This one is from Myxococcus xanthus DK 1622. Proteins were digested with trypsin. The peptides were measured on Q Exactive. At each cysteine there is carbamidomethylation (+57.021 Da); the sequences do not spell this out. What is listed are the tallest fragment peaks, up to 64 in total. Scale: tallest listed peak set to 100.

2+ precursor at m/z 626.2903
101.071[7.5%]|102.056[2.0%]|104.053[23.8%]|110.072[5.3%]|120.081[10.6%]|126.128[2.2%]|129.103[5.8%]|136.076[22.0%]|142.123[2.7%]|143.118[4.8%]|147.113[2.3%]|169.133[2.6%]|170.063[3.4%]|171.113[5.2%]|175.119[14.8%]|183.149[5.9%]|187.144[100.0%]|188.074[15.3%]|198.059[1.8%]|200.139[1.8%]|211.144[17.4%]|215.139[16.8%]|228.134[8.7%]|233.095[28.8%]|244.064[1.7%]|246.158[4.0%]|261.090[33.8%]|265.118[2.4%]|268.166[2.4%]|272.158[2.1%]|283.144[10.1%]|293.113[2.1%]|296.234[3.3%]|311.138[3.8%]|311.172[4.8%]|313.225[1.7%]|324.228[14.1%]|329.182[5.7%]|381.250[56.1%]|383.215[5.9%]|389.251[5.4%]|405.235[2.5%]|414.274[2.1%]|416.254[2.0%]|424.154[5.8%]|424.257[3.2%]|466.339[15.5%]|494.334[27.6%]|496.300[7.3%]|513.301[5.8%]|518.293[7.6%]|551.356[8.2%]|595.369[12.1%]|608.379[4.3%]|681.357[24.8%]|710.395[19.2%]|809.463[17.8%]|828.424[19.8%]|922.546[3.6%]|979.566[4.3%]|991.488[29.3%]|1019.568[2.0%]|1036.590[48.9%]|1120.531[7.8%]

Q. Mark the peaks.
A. y1 (175.119); y3 (389.251); y4 (518.293); y5 (681.357); y6 (828.424); y7 (991.488); y8 (1120.531); b2 (261.090); b3 (424.154); a2 (233.095); imm. E (102.056); imm. M (104.053); imm. F (120.081); imm. Y (136.076)

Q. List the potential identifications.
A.
  MEYFYETLR (99%)
Further peaks fit a co-eluting peptide: TIGGLVDVLHAR (2+), giving b2 (215.139); y2 (246.158); b3 (272.158); b4 (329.182); y3 (383.215); y4 (496.300); y5 (595.369); y6 (710.395); y7 (809.463); y8 (922.546); y9 (979.566); y10 (1036.590)